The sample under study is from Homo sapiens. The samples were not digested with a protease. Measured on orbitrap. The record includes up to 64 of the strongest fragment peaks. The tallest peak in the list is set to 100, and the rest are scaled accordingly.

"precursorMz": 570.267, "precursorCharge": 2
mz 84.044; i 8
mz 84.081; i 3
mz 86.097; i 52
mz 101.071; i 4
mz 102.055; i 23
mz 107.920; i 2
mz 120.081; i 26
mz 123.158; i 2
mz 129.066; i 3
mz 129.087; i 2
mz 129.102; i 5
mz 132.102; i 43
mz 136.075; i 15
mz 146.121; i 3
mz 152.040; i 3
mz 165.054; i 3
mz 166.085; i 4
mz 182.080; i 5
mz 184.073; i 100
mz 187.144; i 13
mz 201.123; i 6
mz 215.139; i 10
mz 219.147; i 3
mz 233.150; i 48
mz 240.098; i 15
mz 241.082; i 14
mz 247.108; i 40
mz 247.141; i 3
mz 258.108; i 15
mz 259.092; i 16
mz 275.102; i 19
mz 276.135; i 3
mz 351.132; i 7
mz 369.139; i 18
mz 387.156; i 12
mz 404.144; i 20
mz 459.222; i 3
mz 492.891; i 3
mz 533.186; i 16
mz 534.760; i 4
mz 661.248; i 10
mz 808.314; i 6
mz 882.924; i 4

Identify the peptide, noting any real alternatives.
[Gln->pyro-Glu]-QYEEQFVTL
Reliability: 0.99
Runners-up: none close

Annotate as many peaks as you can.
84.044: a1+; 86.097: imm(L/I); 101.071: imm(Q); 102.055: imm(E); 120.081: imm(F); 132.102: y1+; 136.075: imm(Y); 201.123: internal-VT; 215.139: y2-H2O+; 233.150: y2+; 240.098: internal-EQ-H2O; 241.082: internal-EE-H2O; 247.108: a2+; 258.108: internal-EQ; 259.092: internal-EE; 275.102: b2+; 276.135: internal-QF; 404.144: b3+; 533.186: b4+; 661.248: b5+; 808.314: b6+

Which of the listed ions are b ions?
b2, b3, b4, b5 and b6.

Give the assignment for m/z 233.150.
The peak at m/z 233.150 comes from y2+, that is, the last 2 residues (TL), charge 1+.

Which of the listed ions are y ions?
y1 and y2.